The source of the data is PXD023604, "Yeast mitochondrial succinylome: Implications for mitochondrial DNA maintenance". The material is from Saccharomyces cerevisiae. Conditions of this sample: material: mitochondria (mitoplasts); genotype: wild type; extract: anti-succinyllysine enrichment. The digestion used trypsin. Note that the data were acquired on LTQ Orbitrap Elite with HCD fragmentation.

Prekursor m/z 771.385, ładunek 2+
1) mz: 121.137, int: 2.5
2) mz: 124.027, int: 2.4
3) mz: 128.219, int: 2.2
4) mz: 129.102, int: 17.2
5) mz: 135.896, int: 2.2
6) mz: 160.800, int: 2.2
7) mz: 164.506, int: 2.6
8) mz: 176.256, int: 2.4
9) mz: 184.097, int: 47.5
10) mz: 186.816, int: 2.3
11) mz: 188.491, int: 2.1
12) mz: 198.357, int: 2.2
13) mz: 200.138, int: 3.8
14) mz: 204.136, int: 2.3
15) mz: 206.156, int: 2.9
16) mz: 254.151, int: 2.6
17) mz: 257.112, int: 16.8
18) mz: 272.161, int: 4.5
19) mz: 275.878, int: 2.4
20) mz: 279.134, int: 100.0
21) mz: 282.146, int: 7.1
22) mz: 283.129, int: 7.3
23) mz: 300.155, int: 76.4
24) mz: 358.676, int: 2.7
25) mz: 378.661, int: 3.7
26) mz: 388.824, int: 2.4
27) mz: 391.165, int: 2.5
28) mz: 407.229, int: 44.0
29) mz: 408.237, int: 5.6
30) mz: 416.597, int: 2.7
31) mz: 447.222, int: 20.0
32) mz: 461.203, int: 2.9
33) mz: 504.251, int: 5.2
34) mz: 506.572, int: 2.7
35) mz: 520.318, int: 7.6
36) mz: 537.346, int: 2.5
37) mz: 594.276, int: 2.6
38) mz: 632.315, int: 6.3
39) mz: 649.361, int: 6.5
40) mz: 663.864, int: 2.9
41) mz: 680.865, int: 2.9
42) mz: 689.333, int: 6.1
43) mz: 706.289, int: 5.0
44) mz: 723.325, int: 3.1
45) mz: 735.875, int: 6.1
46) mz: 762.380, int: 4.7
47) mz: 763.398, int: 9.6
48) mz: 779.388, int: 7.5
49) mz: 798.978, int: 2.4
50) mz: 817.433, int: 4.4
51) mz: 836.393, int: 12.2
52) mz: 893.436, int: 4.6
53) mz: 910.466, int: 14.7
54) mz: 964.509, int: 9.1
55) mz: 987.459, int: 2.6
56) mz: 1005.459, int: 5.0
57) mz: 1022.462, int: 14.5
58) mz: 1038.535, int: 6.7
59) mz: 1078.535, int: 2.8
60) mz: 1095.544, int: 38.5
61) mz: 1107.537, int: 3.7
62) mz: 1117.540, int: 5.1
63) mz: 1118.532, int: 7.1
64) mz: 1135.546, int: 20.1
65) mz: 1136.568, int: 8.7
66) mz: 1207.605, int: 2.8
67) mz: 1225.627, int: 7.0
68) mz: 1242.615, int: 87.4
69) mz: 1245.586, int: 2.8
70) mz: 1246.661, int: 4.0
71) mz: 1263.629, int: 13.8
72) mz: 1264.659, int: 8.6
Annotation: 279.134 = y2, 407.229 = y3, 520.318 = y4, 649.361 = y5, 763.398 = y6, 910.466 = y7, 1038.535 = y8, 1095.544 = y9, 1242.615 = y10, 735.875 = y11^2+, 300.155 = b2, 447.222 = b3, 504.251 = b4, 632.315 = b5, 1022.462 = b8, 1135.546 = b9, 1263.629 = b10, 893.436 = y7-NH3, 1078.535 = y9-NH3, 282.146 = b2-H2O, 283.129 = b2-NH3, 1117.540 = b9-H2O, 1118.532 = b9-NH3, 272.161 = a2, 762.380 = precursor-H2O^2+, 391.165 = internal-FNE
Interpretation: AK[+100.0160]FGQFNEIKPY (90%)
Molecular formula: C73H104N16O21
Monoisotopic mass: 1540.7562 Da
Matched intensity: 68%
Cleavages seen: 10 of 11
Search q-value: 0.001
Order not fixed by the main ion series: P11-Y12